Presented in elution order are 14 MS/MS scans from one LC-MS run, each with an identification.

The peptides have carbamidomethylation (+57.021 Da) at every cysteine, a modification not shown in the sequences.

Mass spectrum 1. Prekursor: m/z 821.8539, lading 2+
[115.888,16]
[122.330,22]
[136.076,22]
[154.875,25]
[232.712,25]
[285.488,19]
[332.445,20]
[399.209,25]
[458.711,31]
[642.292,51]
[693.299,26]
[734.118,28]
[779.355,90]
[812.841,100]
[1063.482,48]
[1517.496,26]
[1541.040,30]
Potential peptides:
* EEGYTFHHNEHSR | 90%
Mods: none | Formula: C70H95N23O24 | Monoisotopic mass: 1641.6920 Da | Matched intensity: 61% | Backbone bonds with an ion: 5 of 12 | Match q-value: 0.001
Ions assigned: 812.841 = prec-18^2+, 779.355 = y6, 642.292 = y5, 1063.482 = y8, 458.711 = y7^2+, 399.209 = y3, 136.076 = immonium Y

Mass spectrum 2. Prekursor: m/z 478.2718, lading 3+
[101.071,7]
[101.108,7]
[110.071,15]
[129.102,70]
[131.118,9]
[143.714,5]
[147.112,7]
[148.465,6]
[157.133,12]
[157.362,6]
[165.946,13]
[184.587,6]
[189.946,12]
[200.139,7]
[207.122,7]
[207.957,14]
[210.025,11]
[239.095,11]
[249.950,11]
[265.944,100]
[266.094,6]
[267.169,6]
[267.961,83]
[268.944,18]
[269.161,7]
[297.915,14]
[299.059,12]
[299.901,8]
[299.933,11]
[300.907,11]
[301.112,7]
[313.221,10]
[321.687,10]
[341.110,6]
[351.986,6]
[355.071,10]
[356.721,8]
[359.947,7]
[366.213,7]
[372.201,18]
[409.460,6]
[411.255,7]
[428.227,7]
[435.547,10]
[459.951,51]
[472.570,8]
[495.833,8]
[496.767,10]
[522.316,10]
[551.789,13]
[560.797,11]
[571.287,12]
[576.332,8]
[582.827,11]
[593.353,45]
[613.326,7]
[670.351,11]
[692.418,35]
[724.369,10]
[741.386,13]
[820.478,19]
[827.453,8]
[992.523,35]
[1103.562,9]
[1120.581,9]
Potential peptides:
* KAIQGDGAVARPHL | 99%
Mods: none | Formula: C62H105N21O18 | Monoisotopic mass: 1431.7946 Da | Matched intensity: 32% | Backbone bonds with an ion: 10 of 13 | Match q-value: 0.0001
Ions assigned: 593.353 = y5, 992.523 = y10, 692.418 = y6, 820.478 = y8, 110.071 = immonium H, 741.386 = b8, 551.789 = y11-18^2+, 560.797 = y11^2+, 670.351 = b7, 582.827 = b12^2+, 724.369 = b8-17, 496.767 = y10^2+, 313.221 = b3, 522.316 = y4, 1103.562 = y11-17, 1120.581 = y11, 200.139 = b2, 613.326 = b6, 366.213 = y3, 301.112 = internal-QGD, 101.108 = a1, 269.161 = y2, 101.071 = immonium Q

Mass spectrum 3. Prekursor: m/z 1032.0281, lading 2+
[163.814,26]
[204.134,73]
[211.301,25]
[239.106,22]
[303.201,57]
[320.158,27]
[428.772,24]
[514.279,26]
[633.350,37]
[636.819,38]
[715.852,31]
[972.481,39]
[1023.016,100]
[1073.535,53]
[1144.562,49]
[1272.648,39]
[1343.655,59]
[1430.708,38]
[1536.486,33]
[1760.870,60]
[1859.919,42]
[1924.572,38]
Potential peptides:
* NSGATRVNTATAGAASSGSVVGK | 90%
Mods: none | Formula: C82H143N29O33 | Monoisotopic mass: 2062.0403 Da | Matched intensity: 76% | Backbone bonds with an ion: 8 of 22 | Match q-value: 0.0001
Ions assigned: 1023.016 = prec-18^2+, 204.134 = y2, 1760.870 = b20, 1343.655 = b15, 303.201 = y3, 1073.535 = b11, 1144.562 = b12, 1859.919 = b21, 1272.648 = b14, 972.481 = b10, 1430.708 = b16, 636.819 = b14^2+, 633.350 = y7, 715.852 = b16^2+

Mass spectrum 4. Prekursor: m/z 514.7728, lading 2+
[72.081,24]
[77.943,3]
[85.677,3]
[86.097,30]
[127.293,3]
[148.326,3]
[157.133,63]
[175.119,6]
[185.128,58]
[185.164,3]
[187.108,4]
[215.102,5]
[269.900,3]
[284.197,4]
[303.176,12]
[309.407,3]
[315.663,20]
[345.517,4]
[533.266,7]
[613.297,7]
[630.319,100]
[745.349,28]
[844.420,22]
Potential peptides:
* ALVDPTEQR | 99%
Mods: none | Formula: C43H73N13O16 | Monoisotopic mass: 1027.5298 Da | Matched intensity: 94% | Backbone bonds with an ion: 6 of 8 | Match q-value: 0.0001
Ions assigned: 630.319 = y5, 157.133 = a2, 185.128 = b2, 86.097 = immonium L/I, 745.349 = y6, 72.081 = immonium V, 844.420 = y7, 315.663 = y5^2+, 303.176 = y2, 533.266 = y4, 613.297 = y5-17, 175.119 = y1, 215.102 = internal-VD, 284.197 = b3, 187.108 = internal-VD-28

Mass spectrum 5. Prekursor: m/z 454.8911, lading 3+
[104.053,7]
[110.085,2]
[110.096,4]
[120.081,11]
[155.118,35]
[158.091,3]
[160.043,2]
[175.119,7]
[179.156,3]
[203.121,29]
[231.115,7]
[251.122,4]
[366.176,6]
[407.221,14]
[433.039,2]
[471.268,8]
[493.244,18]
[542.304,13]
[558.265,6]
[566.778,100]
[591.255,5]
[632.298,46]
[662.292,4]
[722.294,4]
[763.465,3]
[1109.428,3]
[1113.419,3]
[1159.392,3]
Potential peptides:
* VMFGDRDAPAQR | 99%
Mods: none | Formula: C57H91N19O18S | Monoisotopic mass: 1361.6510 Da | Matched intensity: 76% | Backbone bonds with an ion: 7 of 11 | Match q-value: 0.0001
Ions assigned: 566.778 = y10^2+, 632.298 = y11^2+, 203.121 = a2, 493.244 = y9^2+, 407.221 = y7^2+, 542.304 = y5, 120.081 = immonium F, 471.268 = y4, 231.115 = b2, 175.119 = y1, 104.053 = immonium M, 558.265 = y10-17^2+, 158.091 = y1-17

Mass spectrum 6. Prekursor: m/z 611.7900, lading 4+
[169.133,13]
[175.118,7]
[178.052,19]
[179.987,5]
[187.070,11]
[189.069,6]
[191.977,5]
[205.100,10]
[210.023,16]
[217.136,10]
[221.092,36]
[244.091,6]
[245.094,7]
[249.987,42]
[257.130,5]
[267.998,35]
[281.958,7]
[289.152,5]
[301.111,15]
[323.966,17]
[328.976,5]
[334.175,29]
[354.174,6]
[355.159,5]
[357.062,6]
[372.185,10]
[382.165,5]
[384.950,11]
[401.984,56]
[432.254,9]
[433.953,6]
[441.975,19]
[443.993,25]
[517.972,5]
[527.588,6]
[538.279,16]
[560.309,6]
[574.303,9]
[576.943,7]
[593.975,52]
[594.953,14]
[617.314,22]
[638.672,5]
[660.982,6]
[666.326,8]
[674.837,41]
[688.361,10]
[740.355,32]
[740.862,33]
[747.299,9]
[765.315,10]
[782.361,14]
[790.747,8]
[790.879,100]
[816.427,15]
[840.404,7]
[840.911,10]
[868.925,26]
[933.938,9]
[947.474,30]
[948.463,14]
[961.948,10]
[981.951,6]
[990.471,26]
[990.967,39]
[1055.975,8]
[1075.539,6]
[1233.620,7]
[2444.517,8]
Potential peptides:
* YGLMGGEGVTMDSAKMQQQKER | 99%
Mods: none | Formula: C100H166N30O35S3 | Monoisotopic mass: 2443.1294 Da | Matched intensity: 55% | Backbone bonds with an ion: 17 of 21 | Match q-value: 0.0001
Ions assigned: 790.879 = y13^2+, 674.837 = y11^2+, 990.967 = y18^2+ M+1, 221.092 = b2, 740.862 = y12^2+ M+1, 740.355 = y12^2+, 947.474 = y7, 334.175 = b3, 990.471 = y18^2+, 868.925 = y15^2+, 617.314 = y10^2+, 538.279 = y8^2+, 301.111 = internal-GGEG, 816.427 = y6, 782.361 = y13-17^2+, 187.070 = internal-GE, 688.361 = y5, 840.911 = y14^2+ M+1, 961.948 = y17^2+, 765.315 = b8, 747.299 = b8-18, 432.254 = y3, 666.326 = y11-17^2+, 1055.975 = y19^2+, 1233.620 = y10, 175.118 = y1, 840.404 = y14^2+, 981.951 = y18-17^2+, 189.069 = internal-MG, 560.309 = y4, 527.588 = y13^3+, 244.091 = internal-GGE

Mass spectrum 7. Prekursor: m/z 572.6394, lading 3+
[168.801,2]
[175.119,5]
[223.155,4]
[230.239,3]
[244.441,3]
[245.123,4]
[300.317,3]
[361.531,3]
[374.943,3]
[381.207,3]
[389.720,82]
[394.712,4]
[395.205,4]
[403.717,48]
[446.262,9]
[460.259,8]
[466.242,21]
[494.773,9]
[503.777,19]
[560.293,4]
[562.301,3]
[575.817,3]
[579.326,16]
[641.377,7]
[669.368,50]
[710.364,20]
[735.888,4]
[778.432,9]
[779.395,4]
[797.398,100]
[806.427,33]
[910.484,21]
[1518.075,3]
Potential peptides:
* VERVGQHISMIGFSR | 99%
Mods: none | Formula: C74H122N24O21S | Monoisotopic mass: 1714.8937 Da | Matched intensity: 76% | Backbone bonds with an ion: 7 of 14 | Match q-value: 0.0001
Ions assigned: 797.398 = y7, 669.368 = b6, 403.717 = b7^2+, 806.427 = b7, 910.484 = y8, 466.242 = y4, 710.364 = y6, 503.777 = b9^2+, 579.326 = y5, 494.773 = b9-18^2+, 778.432 = a7, 460.259 = b8^2+, 641.377 = a6, 175.119 = y1, 779.395 = y7-18, 394.712 = b7-18^2+, 395.205 = b7-17^2+, 245.123 = y2-17, 735.888 = y13-17^2+, 560.293 = b10-18^2+, 562.301 = y5-17

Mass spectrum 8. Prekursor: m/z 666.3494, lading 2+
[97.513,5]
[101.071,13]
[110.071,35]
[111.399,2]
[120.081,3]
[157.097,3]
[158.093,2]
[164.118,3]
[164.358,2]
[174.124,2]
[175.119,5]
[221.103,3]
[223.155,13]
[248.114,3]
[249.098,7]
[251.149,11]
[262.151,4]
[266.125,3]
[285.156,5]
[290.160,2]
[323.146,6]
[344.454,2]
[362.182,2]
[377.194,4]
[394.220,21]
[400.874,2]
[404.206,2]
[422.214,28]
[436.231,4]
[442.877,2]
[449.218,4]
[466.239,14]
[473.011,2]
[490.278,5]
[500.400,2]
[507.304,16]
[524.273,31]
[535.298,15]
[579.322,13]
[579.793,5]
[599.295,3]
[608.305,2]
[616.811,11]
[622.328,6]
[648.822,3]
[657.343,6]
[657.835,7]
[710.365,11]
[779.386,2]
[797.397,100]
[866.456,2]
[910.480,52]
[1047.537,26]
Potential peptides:
* VGQHISMIGFSR | 99%
Mods: none | Formula: C58H94N18O16S | Monoisotopic mass: 1330.6816 Da | Matched intensity: 90% | Backbone bonds with an ion: 10 of 11 | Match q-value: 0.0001
Ions assigned: 797.397 = y7, 910.480 = y8, 110.071 = immonium H, 524.273 = y9^2+, 422.214 = b4, 1047.537 = y9, 394.220 = a4, 507.304 = a5, 535.298 = b5, 466.239 = y4, 101.071 = immonium Q, 579.322 = y5, 223.155 = internal-HI-28, 710.365 = y6, 616.811 = y11^2+, 251.149 = internal-HI, 657.835 = prec-17^2+, 622.328 = b6, 323.146 = internal-GQH, 657.343 = prec-18^2+, 175.119 = y1, 579.793 = y10-17^2+, 285.156 = b3, 449.218 = y4-17, 436.231 = internal-GQHI, 262.151 = y2, 157.097 = b2, 266.125 = internal-QH, 120.081 = immonium F, 608.305 = y11-17^2+, 779.386 = y7-18, 866.456 = b8, 404.206 = b4-18, 158.093 = y1-17

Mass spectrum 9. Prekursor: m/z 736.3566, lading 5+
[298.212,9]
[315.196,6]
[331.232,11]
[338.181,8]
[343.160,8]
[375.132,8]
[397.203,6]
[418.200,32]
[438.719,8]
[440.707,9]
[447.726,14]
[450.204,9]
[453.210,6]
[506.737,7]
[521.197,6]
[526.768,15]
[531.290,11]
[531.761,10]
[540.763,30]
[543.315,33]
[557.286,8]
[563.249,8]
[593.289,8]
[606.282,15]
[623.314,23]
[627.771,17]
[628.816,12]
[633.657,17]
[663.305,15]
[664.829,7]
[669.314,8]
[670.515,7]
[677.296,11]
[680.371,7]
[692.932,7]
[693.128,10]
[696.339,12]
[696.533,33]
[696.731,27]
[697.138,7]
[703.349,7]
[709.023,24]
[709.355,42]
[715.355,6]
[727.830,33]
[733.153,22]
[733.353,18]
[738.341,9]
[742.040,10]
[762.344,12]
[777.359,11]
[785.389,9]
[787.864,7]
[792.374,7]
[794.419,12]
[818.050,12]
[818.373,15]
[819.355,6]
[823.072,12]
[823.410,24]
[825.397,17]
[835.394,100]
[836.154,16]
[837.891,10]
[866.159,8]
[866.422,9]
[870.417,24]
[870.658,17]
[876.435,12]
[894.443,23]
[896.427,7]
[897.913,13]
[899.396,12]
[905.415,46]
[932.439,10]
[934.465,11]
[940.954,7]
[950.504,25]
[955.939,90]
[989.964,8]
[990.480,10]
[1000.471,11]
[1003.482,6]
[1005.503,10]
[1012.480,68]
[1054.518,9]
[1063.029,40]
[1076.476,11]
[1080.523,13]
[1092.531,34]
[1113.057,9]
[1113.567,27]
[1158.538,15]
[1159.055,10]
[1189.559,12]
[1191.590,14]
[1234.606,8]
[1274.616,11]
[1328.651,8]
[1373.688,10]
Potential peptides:
* SLHDRSPTWMNEVPETRYDHLYGVNHPDIAK | 99%
Mods: none | Formula: C162H241N47O50S | Monoisotopic mass: 3676.7481 Da | Matched intensity: 35% | Backbone bonds with an ion: 18 of 30 | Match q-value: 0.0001
Ions assigned: 709.355 = y18^3+ M+1, 1063.029 = y18^2+, 727.830 = b12^2+, 543.315 = y5, 540.763 = b9^2+, 1113.567 = y10, 950.504 = y9, 823.410 = y21^3+ M+1, 709.023 = y18^3+, 894.443 = b8, 633.657 = y16^3+, 606.282 = b10^2+, 663.305 = b11^2+, 447.726 = b8^2+, 1080.523 = b9, 794.419 = y7, 823.072 = y21^3+, 762.344 = internal-PETRYD, 876.435 = b8-18, 696.339 = b6, 818.050 = b20^3+, 331.232 = y3, 777.359 = b13^2+, 1005.503 = y17-18^2+, 531.761 = b9-18^2+, 742.040 = y19^3+, 1054.518 = y18-17^2+, 557.286 = y10^2+, 375.132 = internal-MNE, 438.719 = b8-18^2+, 338.181 = b3, 343.160 = internal-NEV, 680.371 = y6, 397.203 = b7^2+, 453.210 = b4

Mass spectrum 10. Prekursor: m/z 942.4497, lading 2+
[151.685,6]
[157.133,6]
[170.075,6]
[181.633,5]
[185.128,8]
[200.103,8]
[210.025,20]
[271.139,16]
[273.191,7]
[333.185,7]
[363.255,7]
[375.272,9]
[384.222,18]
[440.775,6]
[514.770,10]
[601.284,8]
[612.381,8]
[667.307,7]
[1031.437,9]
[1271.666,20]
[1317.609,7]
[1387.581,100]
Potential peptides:
* IAAQLPQMDWEHMSAR | 90%
Mods: none | Formula: C81H126N24O24S2 | Monoisotopic mass: 1882.8818 Da | Matched intensity: 60% | Backbone bonds with an ion: 6 of 15 | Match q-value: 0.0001
Ions assigned: 1387.581 = y11, 384.222 = b4, 271.139 = internal-AAQ, 1031.437 = y8, 601.284 = y5, 200.103 = internal-AQ, 185.128 = b2, 333.185 = y3, 157.133 = a2

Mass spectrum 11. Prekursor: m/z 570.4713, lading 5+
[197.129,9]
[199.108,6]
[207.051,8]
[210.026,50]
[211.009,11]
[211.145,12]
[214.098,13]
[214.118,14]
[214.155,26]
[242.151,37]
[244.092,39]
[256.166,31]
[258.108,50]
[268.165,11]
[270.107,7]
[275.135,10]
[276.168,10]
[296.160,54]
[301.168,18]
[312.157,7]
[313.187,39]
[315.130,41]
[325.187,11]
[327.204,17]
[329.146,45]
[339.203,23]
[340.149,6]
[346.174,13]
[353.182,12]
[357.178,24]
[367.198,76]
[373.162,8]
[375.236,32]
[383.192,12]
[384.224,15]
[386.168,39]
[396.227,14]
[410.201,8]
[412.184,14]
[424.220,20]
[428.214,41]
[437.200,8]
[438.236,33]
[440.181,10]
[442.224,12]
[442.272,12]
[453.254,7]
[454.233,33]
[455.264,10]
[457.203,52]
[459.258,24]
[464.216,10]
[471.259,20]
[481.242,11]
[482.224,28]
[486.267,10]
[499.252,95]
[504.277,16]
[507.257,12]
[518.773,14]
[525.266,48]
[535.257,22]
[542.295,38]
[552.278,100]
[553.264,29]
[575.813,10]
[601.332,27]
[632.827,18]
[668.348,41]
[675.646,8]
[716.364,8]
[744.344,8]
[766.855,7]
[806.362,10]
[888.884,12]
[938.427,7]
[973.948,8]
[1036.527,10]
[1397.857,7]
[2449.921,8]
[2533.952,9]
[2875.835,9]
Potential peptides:
* WWVNADHEFVHQHAFVEDPEVTR | 90%
Mods: none | Formula: C131H178N36O37 | Monoisotopic mass: 2847.3154 Da | Matched intensity: 8% | Backbone bonds with an ion: 6 of 22 | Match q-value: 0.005
Ions assigned: 375.236 = y3, 601.332 = y5, 301.168 = y5^2+, 504.277 = y4, 486.267 = y4-18, 276.168 = y2, 464.216 = y8-17^2+, 716.364 = y6, 373.162 = b2

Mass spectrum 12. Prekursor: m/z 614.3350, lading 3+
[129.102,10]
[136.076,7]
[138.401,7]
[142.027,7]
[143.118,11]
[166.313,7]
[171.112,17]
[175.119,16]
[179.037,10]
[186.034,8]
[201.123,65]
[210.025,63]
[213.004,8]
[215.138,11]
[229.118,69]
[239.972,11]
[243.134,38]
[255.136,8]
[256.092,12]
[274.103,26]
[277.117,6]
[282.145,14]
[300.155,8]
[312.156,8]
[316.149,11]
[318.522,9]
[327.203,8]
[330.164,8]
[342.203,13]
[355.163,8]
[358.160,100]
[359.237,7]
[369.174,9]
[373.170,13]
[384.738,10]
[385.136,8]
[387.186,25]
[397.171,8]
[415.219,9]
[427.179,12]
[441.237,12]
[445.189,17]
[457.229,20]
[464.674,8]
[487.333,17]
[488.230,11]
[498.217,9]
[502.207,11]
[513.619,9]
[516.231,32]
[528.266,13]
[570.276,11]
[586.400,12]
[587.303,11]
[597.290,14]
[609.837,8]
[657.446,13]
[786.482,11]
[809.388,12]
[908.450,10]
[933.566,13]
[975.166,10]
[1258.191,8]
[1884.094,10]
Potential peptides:
* SPTHTVEGVFEAVKALR | 90%
Mods: none | Formula: C82H133N23O25 | Monoisotopic mass: 1839.9843 Da | Matched intensity: 15% | Backbone bonds with an ion: 9 of 16 | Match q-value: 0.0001
Ions assigned: 487.333 = y4, 175.119 = y1, 528.266 = b10^2+, 657.446 = y6, 933.566 = y8, 809.388 = b8, 586.400 = y5, 786.482 = y7, 908.450 = b9, 384.738 = y7-18^2+, 609.837 = y11^2+, 312.156 = b6^2+, 359.237 = y3

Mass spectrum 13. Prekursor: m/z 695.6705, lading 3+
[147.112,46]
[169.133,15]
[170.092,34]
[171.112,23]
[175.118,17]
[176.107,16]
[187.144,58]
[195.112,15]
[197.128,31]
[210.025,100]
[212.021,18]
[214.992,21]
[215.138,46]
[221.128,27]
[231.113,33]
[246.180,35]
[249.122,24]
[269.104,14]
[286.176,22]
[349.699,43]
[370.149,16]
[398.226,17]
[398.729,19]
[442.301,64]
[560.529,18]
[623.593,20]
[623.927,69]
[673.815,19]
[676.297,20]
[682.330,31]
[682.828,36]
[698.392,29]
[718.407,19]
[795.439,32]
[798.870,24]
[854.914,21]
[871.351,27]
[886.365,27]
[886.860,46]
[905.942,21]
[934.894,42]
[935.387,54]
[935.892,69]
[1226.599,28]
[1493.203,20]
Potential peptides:
* GAFTLTMHTDYEEFPVVK | 90%
Mods: none | Formula: C96H141N21O29S | Monoisotopic mass: 2083.9925 Da | Matched intensity: 21% | Backbone bonds with an ion: 7 of 17 | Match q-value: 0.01
Ions assigned: 442.301 = y4, 147.112 = y1, 682.828 = y11^2+ M+1, 246.180 = y2, 682.330 = y11^2+, 1226.599 = y10, 854.914 = y14^2+, 718.407 = y6, 673.815 = y11-17^2+

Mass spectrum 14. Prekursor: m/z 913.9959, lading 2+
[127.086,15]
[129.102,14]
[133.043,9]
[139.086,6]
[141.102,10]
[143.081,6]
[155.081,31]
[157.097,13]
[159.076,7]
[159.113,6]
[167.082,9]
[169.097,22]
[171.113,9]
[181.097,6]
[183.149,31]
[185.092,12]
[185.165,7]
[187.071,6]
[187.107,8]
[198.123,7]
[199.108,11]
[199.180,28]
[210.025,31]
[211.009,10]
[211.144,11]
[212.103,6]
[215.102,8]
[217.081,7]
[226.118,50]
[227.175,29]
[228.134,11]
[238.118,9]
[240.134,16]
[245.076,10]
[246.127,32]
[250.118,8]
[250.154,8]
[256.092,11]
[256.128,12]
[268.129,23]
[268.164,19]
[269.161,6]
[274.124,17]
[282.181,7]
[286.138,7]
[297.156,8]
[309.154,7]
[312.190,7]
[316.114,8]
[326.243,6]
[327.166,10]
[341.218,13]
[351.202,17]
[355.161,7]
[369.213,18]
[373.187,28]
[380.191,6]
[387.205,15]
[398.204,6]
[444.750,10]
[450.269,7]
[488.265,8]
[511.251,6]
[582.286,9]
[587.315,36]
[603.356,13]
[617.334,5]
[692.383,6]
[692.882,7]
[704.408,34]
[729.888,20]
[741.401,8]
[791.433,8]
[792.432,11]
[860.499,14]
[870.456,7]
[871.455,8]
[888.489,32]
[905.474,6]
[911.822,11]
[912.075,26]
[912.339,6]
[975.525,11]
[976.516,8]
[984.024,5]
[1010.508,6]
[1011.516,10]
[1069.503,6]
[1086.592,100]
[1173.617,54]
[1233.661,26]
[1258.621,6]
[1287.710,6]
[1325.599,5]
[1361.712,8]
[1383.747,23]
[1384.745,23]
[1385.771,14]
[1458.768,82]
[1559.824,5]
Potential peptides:
* GPLTPQFPEGVPFTAIR | 99%
Mods: none | Formula: C86H131N21O23 | Monoisotopic mass: 1825.9727 Da | Matched intensity: 35% | Backbone bonds with an ion: 8 of 16 | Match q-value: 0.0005
Ions assigned: 1086.592 = y10, 1458.768 = y13, 704.408 = y6, 155.081 = b2, 373.187 = internal-PQF, 1233.661 = y11, 268.129 = internal-EGV-18, 729.888 = y13^2+, 268.164 = b3, 369.213 = b4, 351.202 = b4-18, 127.086 = a2, 860.499 = y8, 341.218 = a4, 327.166 = internal-TPQ, 741.401 = b7, 1361.712 = y12, 250.154 = b3-18, 286.138 = internal-EGV, 309.154 = internal-TPQ-18, 312.190 = internal-PLT, 905.474 = prec-17^2+, 617.334 = y11^2+, 1559.824 = y14

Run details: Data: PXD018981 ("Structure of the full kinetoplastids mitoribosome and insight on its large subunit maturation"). Species in the dataset: Leishmania tarentolae and Trypanosoma cruzi cruzi. Protein digestion was performed with trypsin. Data were collected on Q Exactive.